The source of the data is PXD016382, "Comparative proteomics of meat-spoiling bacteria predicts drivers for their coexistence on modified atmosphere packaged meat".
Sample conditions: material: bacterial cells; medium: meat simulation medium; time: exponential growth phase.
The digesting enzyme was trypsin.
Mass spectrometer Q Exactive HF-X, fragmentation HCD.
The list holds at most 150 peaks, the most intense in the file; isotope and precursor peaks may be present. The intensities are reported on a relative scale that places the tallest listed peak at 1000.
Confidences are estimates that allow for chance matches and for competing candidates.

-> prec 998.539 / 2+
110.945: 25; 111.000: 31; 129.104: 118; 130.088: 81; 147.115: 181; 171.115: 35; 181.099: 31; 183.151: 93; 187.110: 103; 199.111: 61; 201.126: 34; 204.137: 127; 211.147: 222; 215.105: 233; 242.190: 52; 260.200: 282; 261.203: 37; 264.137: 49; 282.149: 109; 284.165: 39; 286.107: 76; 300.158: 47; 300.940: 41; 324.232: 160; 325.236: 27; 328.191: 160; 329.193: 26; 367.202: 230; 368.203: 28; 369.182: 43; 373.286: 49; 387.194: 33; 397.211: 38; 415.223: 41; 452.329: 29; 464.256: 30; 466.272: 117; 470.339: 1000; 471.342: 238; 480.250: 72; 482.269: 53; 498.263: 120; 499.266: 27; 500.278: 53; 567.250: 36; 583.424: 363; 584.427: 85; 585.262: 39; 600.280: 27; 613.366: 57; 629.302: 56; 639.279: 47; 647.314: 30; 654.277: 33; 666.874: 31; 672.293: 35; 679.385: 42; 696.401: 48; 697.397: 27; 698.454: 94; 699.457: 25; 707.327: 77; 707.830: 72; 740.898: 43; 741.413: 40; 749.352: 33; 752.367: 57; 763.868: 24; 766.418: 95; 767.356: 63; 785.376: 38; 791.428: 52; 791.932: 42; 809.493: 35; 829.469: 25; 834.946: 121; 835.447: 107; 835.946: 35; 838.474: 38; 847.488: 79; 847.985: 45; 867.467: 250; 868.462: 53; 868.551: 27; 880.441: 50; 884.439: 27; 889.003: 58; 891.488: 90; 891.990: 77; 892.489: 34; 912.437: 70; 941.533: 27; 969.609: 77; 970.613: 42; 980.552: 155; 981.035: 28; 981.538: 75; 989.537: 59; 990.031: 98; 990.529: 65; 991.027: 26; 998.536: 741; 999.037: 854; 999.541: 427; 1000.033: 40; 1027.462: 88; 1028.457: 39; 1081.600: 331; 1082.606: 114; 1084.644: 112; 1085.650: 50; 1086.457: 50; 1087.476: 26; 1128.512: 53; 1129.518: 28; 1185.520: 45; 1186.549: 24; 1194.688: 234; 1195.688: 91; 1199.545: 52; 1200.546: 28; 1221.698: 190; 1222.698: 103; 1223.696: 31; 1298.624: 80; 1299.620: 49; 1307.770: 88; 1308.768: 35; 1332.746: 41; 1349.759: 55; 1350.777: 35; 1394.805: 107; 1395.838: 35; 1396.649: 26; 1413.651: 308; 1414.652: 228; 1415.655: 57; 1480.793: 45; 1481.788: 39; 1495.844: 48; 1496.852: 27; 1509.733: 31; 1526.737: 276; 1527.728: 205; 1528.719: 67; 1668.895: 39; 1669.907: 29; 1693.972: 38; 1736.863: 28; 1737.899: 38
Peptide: DVISTMQHDTGIDIPLLK (confidence 0.99)
Mods: none; Theoretical neutral mass: 1995.0347 Da; Bond coverage: 15 of 17; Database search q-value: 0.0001; Observed mass: 1995.063 Da; Order taken from the database: D1-V2, G11-I12
Fragment assignments: y1-18 (129.10), y1-17 (130.09), y1 (147.12), GI internal (171.12), IP-28 internal (183.15), a2 (187.11), IS internal (201.13), IP internal (211.15), b2 (215.11), y2-18 (242.19), y2 (260.20), y2 isotope (261.20), IPL internal (324.23), IPL internal isotope (325.24), b3 (328.19), b3 isotope (329.19), y3 (373.29), DTGI internal (387.19), b4-18 (397.21), b4 (415.22), y4-18 (452.33), y4 (470.34), y4 isotope (471.34), b5-18 (498.26), b5-18 isotope (499.27), y5 (583.42), y5 isotope (584.43), b6-18 (629.30), b6 (647.31), y12-17^2 (666.87), y6 (698.45), y6 isotope (699.46), b13^2 (707.33), b13^2 isotope (707.83), y13^2 (740.90), b14^2 (763.87), y14^2 (791.43), y14^2 isotope (791.93), y15^2 (834.95), y15^2 isotope (835.45), y15^2 2nd isotope (835.95), a8 (884.44), y16^2 (891.49), y16^2 isotope (891.99), y16^2 2nd isotope (892.49), b8 (912.44), y9 (969.61), y9 isotope (970.61), parent-18^2 (989.54), parent-17^2 (990.03), parent-17^2 isotope (990.53), parent-17^2 2nd isotope (991.03), parent^2 (998.54), parent^2 isotope (999.04), parent^2 2nd isotope (999.54), b9 (1027.46), b9 isotope (1028.46), y10 (1084.64), y10 isotope (1085.65), b10 (1128.51), b10 isotope (1129.52), y11 (1221.70), y11 isotope (1222.70), y11 2nd isotope (1223.70), b12 (1298.62), b12 isotope (1299.62), y12 (1349.76), b13 (1413.65), b13 isotope (1414.65), b13 2nd isotope (1415.66), y13 (1480.79), y13 isotope (1481.79), b14 (1526.74), b14 isotope (1527.73), b14 2nd isotope (1528.72), y15 (1668.90), y15 isotope (1669.91), b16 (1736.86)